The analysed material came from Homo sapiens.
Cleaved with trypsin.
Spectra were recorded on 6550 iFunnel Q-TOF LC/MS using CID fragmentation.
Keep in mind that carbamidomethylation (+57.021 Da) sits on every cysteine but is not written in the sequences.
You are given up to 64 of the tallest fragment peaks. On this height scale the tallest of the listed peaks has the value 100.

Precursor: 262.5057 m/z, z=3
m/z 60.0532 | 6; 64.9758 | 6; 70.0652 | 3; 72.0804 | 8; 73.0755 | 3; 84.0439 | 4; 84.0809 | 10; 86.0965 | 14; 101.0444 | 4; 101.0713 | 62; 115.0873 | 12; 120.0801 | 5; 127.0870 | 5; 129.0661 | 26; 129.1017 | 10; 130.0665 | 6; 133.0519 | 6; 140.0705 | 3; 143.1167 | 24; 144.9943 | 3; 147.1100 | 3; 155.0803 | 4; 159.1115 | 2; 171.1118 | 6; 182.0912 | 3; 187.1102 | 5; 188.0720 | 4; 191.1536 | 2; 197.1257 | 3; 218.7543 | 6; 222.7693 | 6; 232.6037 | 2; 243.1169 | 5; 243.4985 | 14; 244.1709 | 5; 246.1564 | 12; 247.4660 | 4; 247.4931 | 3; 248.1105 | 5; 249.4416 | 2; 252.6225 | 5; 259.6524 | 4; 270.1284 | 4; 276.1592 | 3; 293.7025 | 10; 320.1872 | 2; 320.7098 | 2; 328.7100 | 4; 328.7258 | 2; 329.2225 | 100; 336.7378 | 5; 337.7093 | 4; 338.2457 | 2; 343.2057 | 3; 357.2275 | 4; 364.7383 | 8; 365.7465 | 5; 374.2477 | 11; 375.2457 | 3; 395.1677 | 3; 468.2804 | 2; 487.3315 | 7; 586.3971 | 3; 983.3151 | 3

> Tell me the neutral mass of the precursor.
Take the m/z, subtract 1.00728, multiply what remains by 3, and you get 784.495 Da.

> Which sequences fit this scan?
GAAVIKAR
How sure: 0.99

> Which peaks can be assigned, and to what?
imm. V	72.0804
imm. K-NH3	84.0809
imm. L/I	86.0965
a2+	101.0713
b2+	129.0661
internal AV-CO	143.1167
internal AV	171.1118
b3-H2O+	182.0912
y4++	244.1709
y2+	246.1564
y5++	293.7025
y6-NH3++	320.7098
y6++	329.2225
y3-NH3+	357.2275
y7++	364.7383
y3+	374.2477
y4+	487.3315
y5+	586.3971

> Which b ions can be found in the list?
b2.

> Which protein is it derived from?
Malate dehydrogenase, cytoplasmic (MDH1, P40925), residues 231 to 238.

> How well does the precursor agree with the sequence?
Since the calculated m/z is 262.5046, the error works out to +4.3 ppm.

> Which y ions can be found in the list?
y2, y3, y4, y5, y6 and y7.